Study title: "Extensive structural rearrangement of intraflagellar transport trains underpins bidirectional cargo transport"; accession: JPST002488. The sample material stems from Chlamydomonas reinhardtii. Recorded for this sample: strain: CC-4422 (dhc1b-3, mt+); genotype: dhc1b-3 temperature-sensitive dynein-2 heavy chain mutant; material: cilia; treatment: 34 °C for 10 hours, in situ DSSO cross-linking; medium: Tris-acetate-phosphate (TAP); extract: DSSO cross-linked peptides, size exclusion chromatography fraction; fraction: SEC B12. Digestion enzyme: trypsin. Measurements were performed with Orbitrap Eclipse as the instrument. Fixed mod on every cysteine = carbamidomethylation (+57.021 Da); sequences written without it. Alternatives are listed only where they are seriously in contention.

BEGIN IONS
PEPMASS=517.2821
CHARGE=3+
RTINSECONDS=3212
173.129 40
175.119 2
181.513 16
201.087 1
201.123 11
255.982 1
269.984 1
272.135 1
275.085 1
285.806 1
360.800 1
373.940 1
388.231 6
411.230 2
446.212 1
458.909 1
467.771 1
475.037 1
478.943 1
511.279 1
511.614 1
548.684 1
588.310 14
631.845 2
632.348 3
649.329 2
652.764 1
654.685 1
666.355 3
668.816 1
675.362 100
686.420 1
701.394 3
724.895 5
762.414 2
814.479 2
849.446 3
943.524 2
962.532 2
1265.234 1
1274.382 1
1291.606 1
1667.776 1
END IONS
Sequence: TVSYRELLAEVNR
Certainty: high, 99%
Modifications: none; Monoisotopic mass: 1548.8260 Da; Precursor error: -1.0 ppm; Protein: Acetyl-coenzyme A synthetase (CHLRE_07g353450v5, A8JFR9); Precursor neutral mass: 1548.824 Da
Ion assignments:
ion	m/z
y1	175.119
y3	388.231
y5	588.310
y6	701.394
y7	814.479
y8	943.524
y10++	631.845
y11++	675.362
y12++	724.895
b2	201.123
b7	849.446
b8	962.532
y2-NH3	272.135
y11-H2O++	666.355
a2	173.129
p-H2O+++	511.279
int. AE	201.087
p-H2O+++ M+1	511.614
y10++ M+1	632.348